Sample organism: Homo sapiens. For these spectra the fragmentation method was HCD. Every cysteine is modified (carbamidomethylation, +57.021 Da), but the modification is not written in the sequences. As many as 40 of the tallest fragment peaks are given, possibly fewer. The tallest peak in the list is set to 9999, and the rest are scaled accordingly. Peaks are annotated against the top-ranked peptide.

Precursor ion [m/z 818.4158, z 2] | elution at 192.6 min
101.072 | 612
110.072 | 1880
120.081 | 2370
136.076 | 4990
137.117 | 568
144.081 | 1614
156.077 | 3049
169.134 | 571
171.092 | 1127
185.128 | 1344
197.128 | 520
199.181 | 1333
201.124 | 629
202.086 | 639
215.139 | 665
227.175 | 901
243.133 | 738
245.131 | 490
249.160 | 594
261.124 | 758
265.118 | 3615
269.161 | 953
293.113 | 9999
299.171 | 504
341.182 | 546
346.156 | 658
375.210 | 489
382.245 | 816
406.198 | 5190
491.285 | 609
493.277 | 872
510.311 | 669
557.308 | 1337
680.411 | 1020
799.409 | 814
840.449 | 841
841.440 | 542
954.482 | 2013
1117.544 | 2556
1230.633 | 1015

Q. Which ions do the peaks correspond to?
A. 156.077 is y1+ +H | 269.161 is y2+ +L | 382.245 is y3+ +L | 680.411 is y6+ +GIQ | 840.449 is y7+ +C | 954.482 is y8+ +N | 1117.544 is y9+ +Y | 1230.633 is y10+ +L | 293.113 is b2+ +YE | 406.198 is b3+ +L | 493.277 is y4-NH3+ | 265.118 is a2+ | 199.181 is int. LL-CO | 215.139 is int. EL-CO | 227.175 is int. LL | 243.133 is int. EL | 299.171 is int. GIQ | 101.072 is immonium Q | 110.072 is immonium H | 136.076 is immonium Y

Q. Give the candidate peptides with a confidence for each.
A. YELLYNCGIQLLH, 0.99

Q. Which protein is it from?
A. CCR4-NOT transcription complex subunit 10 (CNOT10, Q9H9A5), residues 355 to 367.

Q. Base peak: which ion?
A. The peak at m/z 293.113 comes from b2+, that is, the first 2 residues (YE), charge 1+.

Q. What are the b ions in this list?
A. b2 and b3.